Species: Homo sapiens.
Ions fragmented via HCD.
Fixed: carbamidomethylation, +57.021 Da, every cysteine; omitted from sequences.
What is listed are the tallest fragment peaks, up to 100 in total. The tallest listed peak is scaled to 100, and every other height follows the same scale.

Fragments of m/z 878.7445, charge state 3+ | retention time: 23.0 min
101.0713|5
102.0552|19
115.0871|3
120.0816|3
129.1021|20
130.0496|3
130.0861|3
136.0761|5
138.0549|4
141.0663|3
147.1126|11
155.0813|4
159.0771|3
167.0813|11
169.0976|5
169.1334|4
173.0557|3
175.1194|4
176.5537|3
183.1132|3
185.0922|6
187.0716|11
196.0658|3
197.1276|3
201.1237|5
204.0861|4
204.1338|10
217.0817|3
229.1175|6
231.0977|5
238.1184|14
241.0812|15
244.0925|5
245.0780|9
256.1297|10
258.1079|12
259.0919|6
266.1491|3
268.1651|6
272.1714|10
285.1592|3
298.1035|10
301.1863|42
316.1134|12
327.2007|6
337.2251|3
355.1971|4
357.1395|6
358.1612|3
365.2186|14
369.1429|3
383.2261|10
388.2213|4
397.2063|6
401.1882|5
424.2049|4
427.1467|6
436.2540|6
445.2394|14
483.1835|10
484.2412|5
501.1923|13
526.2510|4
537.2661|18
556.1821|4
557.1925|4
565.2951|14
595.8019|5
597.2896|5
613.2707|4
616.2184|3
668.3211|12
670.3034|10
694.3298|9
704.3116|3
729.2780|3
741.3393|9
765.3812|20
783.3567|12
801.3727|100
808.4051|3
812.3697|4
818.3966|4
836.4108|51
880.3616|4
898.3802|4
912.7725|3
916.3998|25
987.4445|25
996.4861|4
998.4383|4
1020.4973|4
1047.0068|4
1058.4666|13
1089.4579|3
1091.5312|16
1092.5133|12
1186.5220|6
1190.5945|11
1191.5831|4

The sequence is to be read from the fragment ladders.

From precursor m/z 878.7445 and charge 3+, the neutral mass comes to 2633.212 Da.

y series from the C-terminal end, starting value H2O + H+ (19.018):
y1 147.1126: +128.0948 = K
y2 204.1338: +57.0212 = G
y3 301.1863: +97.0525 = P
y4 388.2213: +87.0350 = S
y5 445.2394: +57.0181 = G
y? 704.3116: +259.0722 = a stretch of undetermined residues
y? 801.3727: +97.0611 = P
y? 916.3998: +115.0271 = D
y? 987.4445: +71.0447 = A
y? 1058.4666: +71.0221 = A
y? 1186.5220: +128.0554 = a gap that could be Q, or A + G
From the last y ion to the intact peptide (MH+): 1447.70 = a stretch of undetermined residues

Reading the b ions from the N-terminus, with a proton (1.007) as the start:
b2 169.0976: +168.0903 = a gap that could be A + P
b3 266.1491: +97.0515 = P
b4 365.2186: +99.0695 = V
b5 436.2540: +71.0354 = A
b6 565.2951: +129.0411 = E
b7 694.3298: +129.0347 = E
b8 765.3812: +71.0514 = A
b9 836.4108: +71.0296 = A
b11 1020.4973: +184.0865 = a gap that could be P + S
b12 1091.5312: +71.0339 = A
b13 1190.5945: +99.0633 = V

Given the precursor mass, the b ion at 1190.5945 and the y ion at 1186.5220 break bonds that are 258.11 apart: a stretch of undetermined residues

Reading, N- to C-terminus: [gap 168.0903]PVAEEAA[gap 184.0865]AV[gap 258.11][gap 128.0554]AADP[gap 259.0722]GSPGK (unresolved stretches are given as masses).

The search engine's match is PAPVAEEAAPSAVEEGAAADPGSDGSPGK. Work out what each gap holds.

168.0903: PA, 168.090 by calculation
184.0865: PS, 184.085 by calculation
258.11: EE, 258.085 by calculation
128.0554: GA, 128.059 by calculation
259.0722: GSD, 259.080 by calculation
Peptide mass: 2633.209 Da (calculated).

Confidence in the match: confident
Labelled peaks:
102.0552 immonium E
129.1021 y1-18
130.0861 y1-17
141.0663 int(SA-18)
147.1126 y1
155.0813 int(PG)
159.0771 int(SA)
167.0813 int(PS-18)
169.0976 b2
169.1334 int(PV-28)
173.0557 int(DG)
185.0922 int(PS)
187.0716 int(EG)
197.1276 int(PV)
201.1237 int(VE-28)
204.1338 y2
229.1175 int(VE)
231.0977 int(EE-28)
238.1184 int(APS-18)
241.0812 int(EE-18)
256.1297 int(APS)
258.1079 int(EGA)
259.0919 int(EE)
266.1491 b3
268.1651 int(APV)
298.1035 int(EEG-18)
301.1863 y3
316.1134 int(EEG)
337.2251 a4
355.1971 int(PSAV)
357.1395 int(DPGS)
358.1612 int(VEE)
365.2186 b4
388.2213 y4
397.2063 int(PVAE)
401.1882 y9(2+)
436.2540 b5
445.2394 y5
484.2412 int(PSAVE)
501.1923 int(PGSDGS)
526.2510 int(PVAEE)
565.2951 b6
597.2896 int(PVAEEA)
694.3298 b7
704.3116 y8
765.3812 b8
783.3567 y9-18
801.3727 y9
818.3966 b9-18
836.4108 b9
898.3802 y10-18
916.3998 y10
987.4445 y11
1020.4973 b11
1058.4666 y12
1091.5312 b12
1186.5220 y14
1190.5945 b13